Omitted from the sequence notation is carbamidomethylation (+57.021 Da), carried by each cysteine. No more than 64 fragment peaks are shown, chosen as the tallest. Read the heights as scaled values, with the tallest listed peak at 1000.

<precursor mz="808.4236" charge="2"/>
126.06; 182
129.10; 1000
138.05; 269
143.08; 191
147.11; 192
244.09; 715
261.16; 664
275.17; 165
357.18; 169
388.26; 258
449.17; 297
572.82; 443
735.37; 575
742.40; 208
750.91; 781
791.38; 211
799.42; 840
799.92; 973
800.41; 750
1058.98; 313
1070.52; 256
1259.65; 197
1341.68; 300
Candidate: DQIDKNRAEASLQK (near certain)
Chemical formula: C66H114N22O25
Matched intensity: 69%
Bonds covered: 8 of 13
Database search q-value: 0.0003
Protein: SUMO-activating enzyme subunit 1 (100123459, A0A7M7LJV1)
Protein positions: 84-97
Species: Nasonia vitripennis
Measured neutral mass: 1614.833 Da
Peak annotations:
* 129.10 = y1-H2O
* 147.11 = y1
* 244.09 = b2
* 275.17 = y2
* 357.18 = b3
* 388.26 = y3
* 572.82 = y10++
* 735.37 = b13++
* 742.40 = y13-NH3++
* 750.91 = y13++
* 799.42 = p-H2O++
* 799.92 = p-NH3++
* 1070.52 = b9
* 1341.68 = b12

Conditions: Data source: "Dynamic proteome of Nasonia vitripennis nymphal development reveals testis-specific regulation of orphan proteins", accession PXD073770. Biological source: Nasonia vitripennis. Peptides were produced with trypsin as the protease. Data acquired on Q Exactive HF.